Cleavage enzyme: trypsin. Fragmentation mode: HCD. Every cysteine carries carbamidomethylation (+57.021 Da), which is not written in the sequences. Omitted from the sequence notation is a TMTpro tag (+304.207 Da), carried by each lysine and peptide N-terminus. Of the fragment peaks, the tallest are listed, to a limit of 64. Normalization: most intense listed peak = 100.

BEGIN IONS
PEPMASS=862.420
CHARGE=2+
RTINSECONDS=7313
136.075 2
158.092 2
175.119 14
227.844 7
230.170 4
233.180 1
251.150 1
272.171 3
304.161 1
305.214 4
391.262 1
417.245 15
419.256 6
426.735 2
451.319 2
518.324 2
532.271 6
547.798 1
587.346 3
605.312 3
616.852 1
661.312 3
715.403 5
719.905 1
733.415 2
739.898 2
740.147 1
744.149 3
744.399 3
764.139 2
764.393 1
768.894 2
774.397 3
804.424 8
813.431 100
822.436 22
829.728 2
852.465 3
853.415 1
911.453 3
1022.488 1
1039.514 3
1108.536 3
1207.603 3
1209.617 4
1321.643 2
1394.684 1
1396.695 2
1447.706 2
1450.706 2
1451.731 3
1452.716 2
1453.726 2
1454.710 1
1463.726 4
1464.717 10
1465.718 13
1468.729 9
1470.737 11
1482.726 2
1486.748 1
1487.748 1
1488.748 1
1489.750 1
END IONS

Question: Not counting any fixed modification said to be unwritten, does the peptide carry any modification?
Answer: Yes, this peptide has phosphorylation on S3.

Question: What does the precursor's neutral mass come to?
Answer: That works out to 1722.825 Da: (m/z − 1.00728) × 2.

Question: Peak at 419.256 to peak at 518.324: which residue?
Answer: The gap is 99.068, which matches valine (V), residue mass 99.068.

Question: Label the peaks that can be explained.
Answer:
mz,ion
175.119,y1 +R
304.161,y2 +E
417.245,y3 +L
532.271,y4 +D
661.312,y5 +E
774.397,y6 +L
911.453,y7 +H
1039.514,y8 +Q
419.256,b1 +N
518.324,b2 +V
158.092,y1-NH3
1022.488,y8-NH3
1108.536,y9-H3PO4
1207.603,y10-H3PO4
587.346,b3-H3PO4
715.403,b4-H3PO4
852.465,b5-H3PO4
426.735,b5-H3PO4++
547.798,b7-H3PO4++
1209.617,b8-H3PO4
605.312,b8-H3PO4++
1451.731,b10-H3PO4
391.262,a1
813.431,prec-H3PO4++
853.415,prec-H2O++
251.150,int(HL)
305.214,whole tag

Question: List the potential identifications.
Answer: NVS(ph)QHLEDLER (prob. 99%)

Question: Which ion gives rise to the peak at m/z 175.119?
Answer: What appears at m/z 175.119 is y1, namely the last residue (R), charge 1+.